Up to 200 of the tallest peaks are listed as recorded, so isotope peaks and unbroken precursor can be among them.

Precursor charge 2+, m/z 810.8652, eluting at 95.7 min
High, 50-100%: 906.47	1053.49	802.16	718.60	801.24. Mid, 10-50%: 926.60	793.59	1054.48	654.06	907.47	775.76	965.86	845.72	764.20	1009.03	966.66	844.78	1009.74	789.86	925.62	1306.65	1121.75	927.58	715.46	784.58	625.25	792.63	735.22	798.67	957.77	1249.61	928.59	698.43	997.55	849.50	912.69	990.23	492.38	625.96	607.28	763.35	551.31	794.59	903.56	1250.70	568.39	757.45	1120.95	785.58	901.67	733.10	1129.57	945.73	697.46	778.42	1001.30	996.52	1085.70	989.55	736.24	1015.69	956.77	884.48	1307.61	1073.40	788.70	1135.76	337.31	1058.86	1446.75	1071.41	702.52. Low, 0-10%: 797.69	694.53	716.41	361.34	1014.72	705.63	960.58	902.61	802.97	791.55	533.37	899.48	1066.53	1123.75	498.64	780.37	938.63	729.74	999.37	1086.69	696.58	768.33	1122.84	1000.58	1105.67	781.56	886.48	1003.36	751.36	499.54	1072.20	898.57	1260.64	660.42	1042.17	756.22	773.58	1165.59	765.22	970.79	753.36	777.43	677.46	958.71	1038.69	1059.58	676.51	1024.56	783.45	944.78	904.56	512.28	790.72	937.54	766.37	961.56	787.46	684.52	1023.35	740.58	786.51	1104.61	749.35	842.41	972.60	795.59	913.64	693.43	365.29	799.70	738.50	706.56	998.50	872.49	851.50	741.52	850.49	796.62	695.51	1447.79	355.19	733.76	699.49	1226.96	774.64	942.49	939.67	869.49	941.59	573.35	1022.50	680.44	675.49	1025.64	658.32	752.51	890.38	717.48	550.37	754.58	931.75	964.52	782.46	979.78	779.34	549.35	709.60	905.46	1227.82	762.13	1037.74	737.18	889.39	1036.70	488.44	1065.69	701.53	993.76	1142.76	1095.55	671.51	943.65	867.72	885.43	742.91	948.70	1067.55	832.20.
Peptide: GQEGPVFGNQDMWR
Posterior probability: 99%
Mods: none
Precursor error: +0.5 ppm
Bond coverage: 11 of 13
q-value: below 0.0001
Neutral mass: 1619.716 Da
Order not shown by the fragments: G1-Q2, P5-V6
Fragment matches:
355.19 b4-NH3
361.34 y2
492.38 y3
550.37 b6-H2O
551.31 b6-NH3
568.39 b6
607.28 y4
654.06 y11++
697.46 b7-H2O
698.43 b7-NH3
699.49 b7-NH3 iso1
715.46 b7
716.41 b7 iso1
718.60 y12++
735.22 y5
736.24 y5 iso1
802.16 parent-H2O++
849.50 y6
850.49 y6 iso1
869.49 b9-NH3
886.48 b9
889.39 y7-NH3
906.47 y7
907.47 y7 iso1
996.52 b10-H2O
997.55 b10-NH3
998.50 b10-NH3 iso1
1053.49 y8
1054.48 y8 iso1
1129.57 b11
1249.61 y10
1250.70 y10 iso1
1260.64 b12
1306.65 y11
1307.61 y11 iso1
1446.75 b13
1447.79 b13 iso1

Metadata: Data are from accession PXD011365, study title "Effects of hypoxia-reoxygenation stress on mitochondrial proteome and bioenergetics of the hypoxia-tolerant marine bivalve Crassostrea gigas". Sample species: Magallana gigas. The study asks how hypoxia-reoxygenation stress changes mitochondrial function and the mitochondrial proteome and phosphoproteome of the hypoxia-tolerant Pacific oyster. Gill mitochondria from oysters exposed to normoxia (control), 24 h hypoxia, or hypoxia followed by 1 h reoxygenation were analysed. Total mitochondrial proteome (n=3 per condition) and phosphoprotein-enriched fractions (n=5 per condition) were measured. The sample was digested using trypsin. Fragmentation: CID. Low-resolution MS/MS; allow 0.5 m/z on fragment masses.